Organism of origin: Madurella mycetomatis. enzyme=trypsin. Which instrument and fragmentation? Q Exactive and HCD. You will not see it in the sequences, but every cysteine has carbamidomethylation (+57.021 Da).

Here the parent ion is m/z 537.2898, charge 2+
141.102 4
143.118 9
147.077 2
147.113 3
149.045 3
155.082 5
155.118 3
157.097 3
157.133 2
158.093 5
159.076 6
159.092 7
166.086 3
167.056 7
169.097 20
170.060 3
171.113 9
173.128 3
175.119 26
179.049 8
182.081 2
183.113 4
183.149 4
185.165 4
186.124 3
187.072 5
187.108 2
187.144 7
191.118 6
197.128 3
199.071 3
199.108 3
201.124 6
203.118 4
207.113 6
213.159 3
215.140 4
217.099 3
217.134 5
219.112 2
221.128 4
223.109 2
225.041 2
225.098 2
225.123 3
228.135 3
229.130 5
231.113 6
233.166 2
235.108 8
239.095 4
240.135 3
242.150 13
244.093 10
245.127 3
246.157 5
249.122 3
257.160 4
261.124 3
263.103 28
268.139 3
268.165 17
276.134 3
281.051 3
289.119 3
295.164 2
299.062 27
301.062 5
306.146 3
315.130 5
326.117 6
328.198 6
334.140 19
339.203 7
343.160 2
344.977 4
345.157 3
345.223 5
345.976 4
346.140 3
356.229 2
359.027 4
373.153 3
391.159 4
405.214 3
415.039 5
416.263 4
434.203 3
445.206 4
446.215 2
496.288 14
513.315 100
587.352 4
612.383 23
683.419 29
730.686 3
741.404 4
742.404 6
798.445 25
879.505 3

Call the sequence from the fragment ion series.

The precursor, m/z 537.2898 with charge state 2+, has neutral mass 1072.565 Da.

y series, C-terminal residue first, counted from water plus a proton (19.018):
y1 175.119: +156.101 = R
y2 246.157: +71.038 = A
y3 345.223: +99.066 = V
y4 416.263: +71.040 = A
y5 513.315: +97.052 = P
y6 612.383: +99.068 = V
y7 683.419: +71.036 = A
y8 798.445: +115.026 = D
The gap from the last y ion to the whole peptide (MH+) is 275.13, which corresponds to a gap that fits F + Q, or K + M(+15.99) (order open)

Here is the b series, read from the N-terminus and starting from a proton (1.007):
b 276.134: +275.127 = a gap that fits F + Q, or K + M(+15.99) (order open)
b 391.159: +115.025 = D

These singly charged ions give only part of the sequence: [275.127 Da]DAVPAVAR.

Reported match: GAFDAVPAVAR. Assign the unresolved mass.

275.127 = GAF (calculated 275.127)
Calculated mass 1072.567 Da; observed 1072.565 Da.

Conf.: 99%
Fragment annotation:
158.093: y1-NH3
175.119: y1
229.130: y2-NH3
242.150: int AVA
246.157: y2
257.160: y5++
268.165: int AVP
276.134: b3
328.198: y3-NH3
334.140: int AFD
339.203: int AVPA
345.223: y3
373.153: b4-H2O
391.159: b4
416.263: y4
496.288: y5-NH3
513.315: y5
612.383: y6
683.419: y7
798.445: y8